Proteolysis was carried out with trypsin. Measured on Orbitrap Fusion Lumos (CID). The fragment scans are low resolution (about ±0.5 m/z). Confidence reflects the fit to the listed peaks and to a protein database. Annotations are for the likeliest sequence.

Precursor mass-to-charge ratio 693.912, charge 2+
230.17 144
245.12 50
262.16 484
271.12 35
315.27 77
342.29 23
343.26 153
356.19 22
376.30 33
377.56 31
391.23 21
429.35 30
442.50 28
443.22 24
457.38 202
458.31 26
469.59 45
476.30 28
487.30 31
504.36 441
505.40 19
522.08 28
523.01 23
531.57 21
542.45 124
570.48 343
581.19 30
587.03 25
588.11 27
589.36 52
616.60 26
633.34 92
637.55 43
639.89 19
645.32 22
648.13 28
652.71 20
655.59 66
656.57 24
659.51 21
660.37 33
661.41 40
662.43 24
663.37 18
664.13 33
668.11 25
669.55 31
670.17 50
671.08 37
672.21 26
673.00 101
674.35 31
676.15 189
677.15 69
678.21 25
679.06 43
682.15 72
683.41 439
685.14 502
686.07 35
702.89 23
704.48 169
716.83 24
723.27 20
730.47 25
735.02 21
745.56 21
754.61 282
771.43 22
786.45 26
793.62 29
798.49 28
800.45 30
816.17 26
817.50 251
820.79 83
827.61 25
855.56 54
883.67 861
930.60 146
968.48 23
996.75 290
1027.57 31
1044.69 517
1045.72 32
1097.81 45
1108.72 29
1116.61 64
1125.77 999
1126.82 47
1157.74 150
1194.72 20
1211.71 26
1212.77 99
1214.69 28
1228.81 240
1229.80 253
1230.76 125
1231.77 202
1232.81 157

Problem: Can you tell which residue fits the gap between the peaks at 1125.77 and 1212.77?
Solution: Observed 87.00, residue mass 87.03, matched to serine (S).

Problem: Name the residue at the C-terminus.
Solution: Arginine (R).

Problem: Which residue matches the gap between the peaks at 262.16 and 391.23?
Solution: The gap equals 129.07 and corresponds to glutamate (E), which has a residue mass of 129.04.

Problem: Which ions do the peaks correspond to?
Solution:
y2 262.16
a1 315.27
b1 343.26
y3 391.23
a2 429.35
b2 457.38
b2 M+1 458.31
y4-NH3 487.30
y4 504.36
y4 M+1 505.40
a3 542.45
b3 570.48
y5 633.34
a4 655.59
b4 683.41
prec-H2O++ 685.14
y6 704.48
b5 754.61
y7-NH3 800.45
y7 817.50
b6 883.67
y8 930.60
b7 996.75
y9 1044.69
y9 M+1 1045.72
a8 1097.81
b8-NH3 1108.72
b8 1125.77
b8 M+1 1126.82
b9-H2O 1194.72
b9 1212.77

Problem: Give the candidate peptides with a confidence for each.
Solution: [+229.1629]-LNLIAELESR 99%

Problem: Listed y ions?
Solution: y2, y3, y4, y5, y6, y7, y8 and y9.